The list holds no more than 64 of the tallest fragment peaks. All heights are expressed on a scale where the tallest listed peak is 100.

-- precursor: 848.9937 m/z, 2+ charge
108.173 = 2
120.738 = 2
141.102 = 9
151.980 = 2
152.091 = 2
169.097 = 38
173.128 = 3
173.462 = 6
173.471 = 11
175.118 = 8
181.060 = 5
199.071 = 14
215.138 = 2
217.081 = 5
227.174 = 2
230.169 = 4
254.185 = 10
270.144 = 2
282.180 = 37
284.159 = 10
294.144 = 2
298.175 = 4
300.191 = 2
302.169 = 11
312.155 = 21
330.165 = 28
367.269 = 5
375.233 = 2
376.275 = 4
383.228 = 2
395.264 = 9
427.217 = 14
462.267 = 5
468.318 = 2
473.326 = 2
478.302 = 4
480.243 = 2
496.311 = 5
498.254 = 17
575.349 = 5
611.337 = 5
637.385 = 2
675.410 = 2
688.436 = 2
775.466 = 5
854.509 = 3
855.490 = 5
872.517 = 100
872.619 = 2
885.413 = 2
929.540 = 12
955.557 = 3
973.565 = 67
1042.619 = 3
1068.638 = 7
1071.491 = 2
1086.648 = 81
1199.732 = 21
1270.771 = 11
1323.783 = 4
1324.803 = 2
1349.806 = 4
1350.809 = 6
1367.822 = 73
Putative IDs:
1) (ac)-SSLPAILTPSLLSSIR (confidence 99%)
Modifications: acetylation on the N-terminus | Formula: C76H133N19O24 | Calculated mass: 1695.9771 Da | Matched intensity: 84% | Bonds covered: 13 of 15 | Protein: Carboxymuconolactone decarboxylase-like domain-containing protein (CTHT_0068010, G0SGY5) | Location: 2-17 | Observed mass: 1695.973 Da | Order taken from the database: S1-S2, S14-I15
Peak identities: int. PA-CO 141.102; int. PA 169.097; y1 175.118; b2-H2O 199.071; int. LT 215.138; b2 217.081; int. IL 227.174; int. LPA 282.180; int. SLP 298.175; a3 302.169; b3-H2O 312.155; b3 330.165; y3 375.233; int. LPAI 395.264; b4 427.217; y4 462.267; b5-H2O 480.243; int. PAILT 496.311; b5 498.254; y5 575.349; b6 611.337; y13-H2O^2 675.410; y6 688.436; y7 775.466; y8-H2O 854.509; y8-NH3 855.490; y8 872.517; y9-H2O 955.557; y9 973.565; y10-H2O 1068.638; y10 1086.648; y11 1199.732; y12 1270.771; y13-H2O 1349.806; y13 1367.822

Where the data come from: Taxon: Thermochaetoides thermophila. Conditions of this sample: strain: CGMCC 3.17990; material: mycelium; medium: CCM medium; time: 3 days growth; temperature: 30, 50 and 55 °C mixed in one TMT set; fraction: 14. Proteins were digested with trypsin. Instrument = Q Exactive Plus; fragmentation = HCD.